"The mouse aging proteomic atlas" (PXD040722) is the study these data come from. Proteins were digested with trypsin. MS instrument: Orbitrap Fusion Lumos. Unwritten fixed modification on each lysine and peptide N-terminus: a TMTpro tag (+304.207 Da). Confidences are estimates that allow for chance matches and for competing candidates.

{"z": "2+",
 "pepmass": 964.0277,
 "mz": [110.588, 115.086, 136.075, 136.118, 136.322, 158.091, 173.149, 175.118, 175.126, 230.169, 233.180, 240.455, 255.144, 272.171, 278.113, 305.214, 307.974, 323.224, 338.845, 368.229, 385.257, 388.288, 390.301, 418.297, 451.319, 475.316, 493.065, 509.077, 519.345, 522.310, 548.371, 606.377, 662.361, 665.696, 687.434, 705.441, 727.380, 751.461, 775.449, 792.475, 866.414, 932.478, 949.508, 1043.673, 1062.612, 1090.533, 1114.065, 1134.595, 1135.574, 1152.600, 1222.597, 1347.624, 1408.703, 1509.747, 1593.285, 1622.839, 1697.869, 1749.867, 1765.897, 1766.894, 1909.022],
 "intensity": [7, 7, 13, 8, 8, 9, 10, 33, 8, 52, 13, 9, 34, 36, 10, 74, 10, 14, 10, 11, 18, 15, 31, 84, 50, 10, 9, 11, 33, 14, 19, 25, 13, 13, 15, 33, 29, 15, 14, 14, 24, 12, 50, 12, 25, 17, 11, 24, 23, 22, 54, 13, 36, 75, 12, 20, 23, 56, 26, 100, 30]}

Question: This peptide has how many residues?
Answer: Its length is 15 residues.

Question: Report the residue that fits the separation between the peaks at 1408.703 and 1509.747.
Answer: The gap comes to 101.044. The residue that fits is threonine (T), residue mass 101.048.

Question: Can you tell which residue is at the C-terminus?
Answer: R = arginine.

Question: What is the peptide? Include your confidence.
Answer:
1) LTSVSGESSLYNLPR (prob. 0.99)

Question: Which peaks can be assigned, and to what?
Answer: 136.075 -> Y immonium; 158.091 -> y(1)-NH3; 175.118 -> y(1); 255.144 -> y(2)-NH3; 272.171 -> y(2); 278.113 -> internal YN; 305.214 -> whole tag; 368.229 -> y(3)-NH3; 385.257 -> y(3); 390.301 -> a(1); 418.297 -> b(1); 519.345 -> b(2); 606.377 -> b(3); 662.361 -> y(5); 687.434 -> b(4)-H2O; 705.441 -> b(4); 775.449 -> y(6); 792.475 -> b(5); 932.478 -> y(8)-NH3; 949.508 -> y(8); 1134.595 -> b(9)-H2O; 1135.574 -> y(10); 1152.600 -> b(9); 1222.597 -> y(11); 1408.703 -> y(13); 1509.747 -> y(14)

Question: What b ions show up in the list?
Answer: b1, b2, b3, b4, b5 and b9.

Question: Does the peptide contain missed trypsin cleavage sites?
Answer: No missed cleavages.

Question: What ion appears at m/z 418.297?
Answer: Assignment for m/z 418.297: b(1), i.e. the first residue (L), charge 1+.

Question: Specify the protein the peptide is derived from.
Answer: GRB2-associated-binding protein 1 (Gab1, Q9QYY0), residues 249 to 263.